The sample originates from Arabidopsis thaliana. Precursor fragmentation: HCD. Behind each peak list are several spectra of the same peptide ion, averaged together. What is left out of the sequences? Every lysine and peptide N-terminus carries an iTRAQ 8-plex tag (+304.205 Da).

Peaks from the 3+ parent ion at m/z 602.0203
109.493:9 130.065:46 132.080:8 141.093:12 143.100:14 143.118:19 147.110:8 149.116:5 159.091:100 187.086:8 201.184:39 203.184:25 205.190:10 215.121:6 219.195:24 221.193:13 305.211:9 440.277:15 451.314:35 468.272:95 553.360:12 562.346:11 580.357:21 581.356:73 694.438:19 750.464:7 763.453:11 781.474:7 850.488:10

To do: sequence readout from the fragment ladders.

With m/z 602.0203 and charge 3+, the precursor has a neutral mass of 1803.039 Da.

y-ion series, C-terminus onward, starting at 19.018 (water plus a proton):
y1 451.314: +432.296 = K(+304.21)
y2 580.357: +129.043 = E
y4 750.464: +170.107 = a mass that would fit A + V, or G + L/I
Remainder from the last y ion to MH+: 1053.58 = residues left unassigned

From the N-terminus, the b series, with one proton (1.007) as its origin:
b1 468.272: +467.265 = Y with the terminal +304.21
b2 581.356: +113.084 = L/I
b3 694.438: +113.082 = L/I
b4 781.474: +87.036 = S

Across the two ladders, b 781.474 to the complement of y 750.464: 273.12 = a mass that would fit S + W

That gives YLLS[273.12][170.107]EK; these steps do not settle the rest. Leu and Ile weigh the same, so both are written L.

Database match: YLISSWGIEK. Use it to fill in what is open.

- SW: calculated 273.111, observed 273.12
- GI: calculated 170.106, observed 170.107
Calculated mass 1803.039 Da; observed 1803.039 Da.

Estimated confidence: almost certain, 99%
Annotation: 451.314 is y1 | 580.357 is y2 | 750.464 is y4 | 468.272 is b1 | 581.356 is b2 | 694.438 is b3 | 781.474 is b4 | 562.346 is y2-H2O | 763.453 is b4-H2O | 850.488 is b5-H2O | 440.277 is a1 | 553.360 is a2 | 159.091 is immonium W | 305.211 is tag ion